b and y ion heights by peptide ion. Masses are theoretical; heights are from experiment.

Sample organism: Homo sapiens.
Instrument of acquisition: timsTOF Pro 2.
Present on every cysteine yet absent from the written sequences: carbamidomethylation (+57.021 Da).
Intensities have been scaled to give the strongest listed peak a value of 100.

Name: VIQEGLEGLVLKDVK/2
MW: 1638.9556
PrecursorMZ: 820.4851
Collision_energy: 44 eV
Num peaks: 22
246.181 69 y(2)
341.218 78 b(3)
361.208 100 y(3)
470.261 52 b(4)
489.303 69 y(4)
527.282 26 b(5)
602.387 29 y(5)
640.366 61 b(6)
701.456 31 y(6)
769.409 40 b(7)
814.540 38 y(7)
826.430 32 b(8)
871.561 34 y(8)
939.515 57 b(9)
1000.604 49 y(9)
1038.583 40 b(10)
1113.688 19 y(10)
1170.709 37 y(11)
1299.752 28 y(12)
1394.789 41 b(13)
1427.810 19 y(13)
1493.857 42 b(14)

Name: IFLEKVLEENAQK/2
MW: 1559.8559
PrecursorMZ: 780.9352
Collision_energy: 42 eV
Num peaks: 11
261.160 60 b(2)
374.244 74 b(3)
460.251 71 y(4)
631.381 49 b(5)
843.534 45 b(7)
930.489 63 y(8)
972.576 10 b(8)
1058.584 82 y(9)
1101.619 100 b(9)
1187.627 85 y(10)
1300.711 85 y(11)

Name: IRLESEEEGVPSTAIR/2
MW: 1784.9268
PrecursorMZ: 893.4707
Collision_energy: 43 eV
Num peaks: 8
644.373 100 y(6)
728.394 39 b(6)
800.462 42 y(8)
986.479 63 b(8)
1058.548 17 y(10)
1274.622 9 y(12)
1516.749 35 y(14)
1611.822 22 b(15)

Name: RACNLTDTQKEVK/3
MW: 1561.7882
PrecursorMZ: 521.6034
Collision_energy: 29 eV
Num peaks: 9
246.181 51 y(2)
358.679 52 b(6)++
502.219 47 b(4)
503.319 31 y(4)
615.303 60 b(5)
708.849 100 b(12)++
732.425 38 y(6)
831.378 31 b(7)
847.452 44 y(7)

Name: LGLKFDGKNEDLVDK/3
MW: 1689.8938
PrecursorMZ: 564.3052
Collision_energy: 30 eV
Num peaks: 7
589.319 85 y(5)
640.312 62 y(11)++
704.359 47 y(12)++
715.388 60 b(13)++
731.409 58 b(7)
760.901 100 y(13)++
789.412 95 y(14)++

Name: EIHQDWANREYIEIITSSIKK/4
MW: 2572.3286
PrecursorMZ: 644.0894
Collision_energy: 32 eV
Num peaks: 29
243.134 38 b(2)
275.208 35 y(2)
380.193 31 b(3)
388.292 33 y(3)
388.747 64 y(7)++
475.324 40 y(4)
497.723 49 b(8)++
508.251 41 b(4)
562.356 34 y(5)
575.773 42 b(9)++
623.278 19 b(5)
640.294 46 b(10)++
647.884 36 y(11)++
663.404 100 y(6)
721.826 93 b(11)++
776.488 51 y(7)
778.368 44 b(12)++
809.358 27 b(6)
842.889 96 b(13)++
880.395 26 b(7)
882.996 38 y(15)++
889.572 23 y(8)
899.431 39 b(14)++
955.973 36 b(15)++
1018.614 22 y(9)
1033.549 40 y(17)++
1150.539 30 b(9)
1279.581 25 b(10)
1442.645 29 b(11)

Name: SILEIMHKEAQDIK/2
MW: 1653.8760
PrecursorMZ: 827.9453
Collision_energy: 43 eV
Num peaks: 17
201.123 82 b(2)
260.197 79 y(2)
314.207 59 b(3)
443.250 43 b(4)
556.334 100 b(5)
574.320 56 y(5)
687.375 37 b(6)
703.362 60 y(6)
824.433 65 b(7)
831.457 64 y(7)
952.528 78 b(8)
968.516 36 y(8)
1081.571 21 b(9)
1099.556 60 y(9)
1341.683 8 y(11)
1454.767 10 y(12)
1508.778 43 b(13)

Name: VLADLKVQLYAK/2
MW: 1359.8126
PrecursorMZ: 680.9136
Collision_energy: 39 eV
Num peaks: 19
213.160 51 b(2)
284.197 50 b(3)
381.213 52 y(3)
399.224 100 b(4)
494.297 44 y(4)
512.308 63 b(5)
622.356 38 y(5)
640.403 49 b(6)
721.424 92 y(6)
739.471 46 b(7)
849.519 59 y(7)
867.530 53 b(8)
962.603 35 y(8)
980.614 45 b(9)
1077.630 96 y(9)
1143.677 35 b(10)
1148.667 62 y(10)
1214.714 44 b(11)
1261.751 44 y(11)

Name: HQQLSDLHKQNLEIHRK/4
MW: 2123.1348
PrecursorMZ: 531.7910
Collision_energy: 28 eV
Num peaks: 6
440.273 92 y(3)
553.357 68 y(4)
651.873 80 y(10)++
682.399 100 y(5)
709.326 82 b(6)
822.410 79 b(7)

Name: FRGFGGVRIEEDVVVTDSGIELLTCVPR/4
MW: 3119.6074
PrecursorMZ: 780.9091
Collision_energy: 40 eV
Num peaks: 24
272.172 27 y(2)
371.240 66 y(3)
429.747 41 y(7)++
531.271 59 y(4)
560.307 5 b(10)++
632.318 98 y(5)
682.341 85 b(12)++
731.875 47 b(13)++
745.403 67 y(6)
781.410 40 b(14)++
830.944 81 b(15)++
858.487 38 y(7)
881.468 43 b(16)++
938.981 56 b(17)++
982.497 51 b(18)++
987.529 34 y(8)
1011.008 100 b(19)++
1067.550 81 b(20)++
1100.613 34 y(9)
1132.071 34 b(21)++
1157.635 24 y(10)
1188.613 34 b(22)++
1244.667 28 y(11)
1295.679 26 b(24)++

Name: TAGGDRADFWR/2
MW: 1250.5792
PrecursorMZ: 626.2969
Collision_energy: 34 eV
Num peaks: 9
361.198 8 y(2)
508.267 79 y(3)
558.263 100 b(6)
623.294 57 y(4)
694.331 50 y(5)
744.327 16 b(8)
891.396 43 b(9)
1077.475 68 b(10)
1150.539 68 y(10)

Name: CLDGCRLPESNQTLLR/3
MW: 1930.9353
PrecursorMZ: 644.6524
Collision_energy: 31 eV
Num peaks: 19
274.122 47 b(2)
288.203 53 y(2)
381.655 56 b(6)++
389.149 46 b(3)
401.287 89 y(3)
502.335 62 y(4)
529.285 24 y(9)++
630.393 59 y(5)
651.782 77 b(11)++
663.878 85 y(11)++
715.811 67 b(12)++
744.436 57 y(6)
772.404 62 y(13)++
829.918 100 y(14)++
831.468 21 y(7)
875.386 41 b(7)
886.460 44 y(15)++
960.511 49 y(8)
1057.564 64 y(9)